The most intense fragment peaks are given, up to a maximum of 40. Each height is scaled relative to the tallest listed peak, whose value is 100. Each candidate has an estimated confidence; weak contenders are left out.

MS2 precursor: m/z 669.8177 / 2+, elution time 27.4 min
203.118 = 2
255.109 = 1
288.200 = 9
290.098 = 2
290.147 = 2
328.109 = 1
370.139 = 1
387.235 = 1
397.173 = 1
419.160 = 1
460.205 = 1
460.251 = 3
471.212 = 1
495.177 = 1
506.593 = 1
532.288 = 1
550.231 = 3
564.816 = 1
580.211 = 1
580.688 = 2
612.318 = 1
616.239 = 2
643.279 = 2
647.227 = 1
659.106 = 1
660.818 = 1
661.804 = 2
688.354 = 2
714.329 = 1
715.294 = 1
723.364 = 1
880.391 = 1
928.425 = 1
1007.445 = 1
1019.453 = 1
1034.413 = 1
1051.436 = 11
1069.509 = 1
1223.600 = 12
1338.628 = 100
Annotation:
prec	1338.628
y(10)	1223.600
b(9)	1051.436
y(2)	288.200
y(4)	460.251
b(4)	550.231
y(6)	688.354
prec-H2O(2+)	660.818
b(9)-NH3	1034.413
b(2)-NH3	255.109
b(3)-NH3	370.139
Best match: DRDYTVEGDLR
Conf.: 0.99
PTMs: none
Theoretical neutral mass: 1337.6212 Da
Precursor mass error: -0.2 ppm
Matched intensity: 79%
Cleavages seen: 5 of 10
From protein: Small ribosomal subunit protein uS13 (rpsM, B8H4F6)
Residues: 61-71
Precursor neutral mass: 1337.621 Da
Cleavage: one end was not made by the enzyme

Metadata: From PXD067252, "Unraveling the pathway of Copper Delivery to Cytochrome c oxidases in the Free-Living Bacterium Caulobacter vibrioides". Sample species: Caulobacter vibrioides NA1000. Protease: trypsin. Recorded on timsTOF Pro.